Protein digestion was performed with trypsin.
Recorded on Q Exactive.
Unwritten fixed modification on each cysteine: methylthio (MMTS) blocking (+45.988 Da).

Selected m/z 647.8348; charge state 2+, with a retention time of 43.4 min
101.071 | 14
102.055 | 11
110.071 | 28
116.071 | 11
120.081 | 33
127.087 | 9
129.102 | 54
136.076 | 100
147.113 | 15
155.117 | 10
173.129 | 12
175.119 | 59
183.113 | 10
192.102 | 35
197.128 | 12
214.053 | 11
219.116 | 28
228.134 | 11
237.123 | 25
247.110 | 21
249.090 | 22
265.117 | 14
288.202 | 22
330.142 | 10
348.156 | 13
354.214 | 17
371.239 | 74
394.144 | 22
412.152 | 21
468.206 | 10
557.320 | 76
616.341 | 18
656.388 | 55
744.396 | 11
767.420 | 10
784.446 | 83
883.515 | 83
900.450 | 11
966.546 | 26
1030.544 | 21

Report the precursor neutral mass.
1293.655 Da; that is (m/z − 1.00728) times 2.

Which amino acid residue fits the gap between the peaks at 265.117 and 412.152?
gap=147.035; residue=methionine (M) with oxidation; residue mass=147.035

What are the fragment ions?
- y1 +R, 175.119
- y3 +PV, 371.239
- y4 +W, 557.320
- y5 +V, 656.388
- y6 +Q, 784.446
- y7 +V, 883.515
- y8 +M(+15.99), 1030.544
- b2 +YT, 265.117
- b3 +M(+15.99), 412.152
- y3-17, 354.214
- y6-17, 767.420
- y8-64, 966.546
- b2-18, 247.110
- b3-64, 348.156
- b3-18, 394.144
- a2, 237.123
- internal PV, 197.128
- internal VQ, 228.134
- internal TM(+15.99), 249.090
- imm(Q), 101.071
- imm(Y), 136.076

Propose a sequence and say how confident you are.
YTM(+15.99)VQVWPVR, probability 99%